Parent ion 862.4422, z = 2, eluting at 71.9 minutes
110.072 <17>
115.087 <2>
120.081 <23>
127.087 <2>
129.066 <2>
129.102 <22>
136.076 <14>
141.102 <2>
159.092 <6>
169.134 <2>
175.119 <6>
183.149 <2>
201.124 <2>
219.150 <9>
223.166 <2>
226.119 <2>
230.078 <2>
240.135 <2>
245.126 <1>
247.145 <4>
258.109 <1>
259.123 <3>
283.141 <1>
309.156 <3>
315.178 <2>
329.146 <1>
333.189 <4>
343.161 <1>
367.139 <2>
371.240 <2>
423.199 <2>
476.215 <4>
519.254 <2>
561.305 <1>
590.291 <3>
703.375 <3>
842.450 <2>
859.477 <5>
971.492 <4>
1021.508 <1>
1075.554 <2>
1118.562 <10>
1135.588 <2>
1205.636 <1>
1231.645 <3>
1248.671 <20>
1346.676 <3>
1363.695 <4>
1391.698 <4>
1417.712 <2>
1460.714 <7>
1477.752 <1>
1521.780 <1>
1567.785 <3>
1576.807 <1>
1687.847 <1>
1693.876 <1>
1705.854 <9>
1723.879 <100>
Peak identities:
Imm-F	120.081
y1	175.119
a2	219.150
y2-NH3	245.126
b2	247.145
AGE internal	258.109
y3-H2O	315.178
VND internal	329.146
y3	333.189
NDI internal	343.161
b4	476.215
y5	519.254
y6	590.291
y7	703.375
y8-NH3	842.450
y8	859.477
y9-NH3	971.492
b8	1021.508
y10-NH3	1118.562
y10	1135.588
b10	1205.636
y11-NH3	1231.645
y11	1248.671
y12-NH3	1346.676
y12	1363.695
b12	1391.698
y13-NH3	1460.714
y13	1477.752
y14	1576.807
prec	1723.879
Candidate peptides:
* FVNDIFERIAGEASR (99%)
Modified residues: none
Calculated mass: 1722.8689 Da
Bonds covered: 11 of 14
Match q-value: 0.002
Precursor neutral mass: 1722.870 Da

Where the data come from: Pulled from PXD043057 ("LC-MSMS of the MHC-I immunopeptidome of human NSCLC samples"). Origin (species): Homo sapiens. Experimental condition: material: lung tumor tissue; clinical group: non-small cell lung carcinoma; extract: MHC class I immunoprecipitation (W6/32), eluted peptides. No digest: the peptides were measured without adding a protease. The mass spectrometer used for acquisition was orbitrap.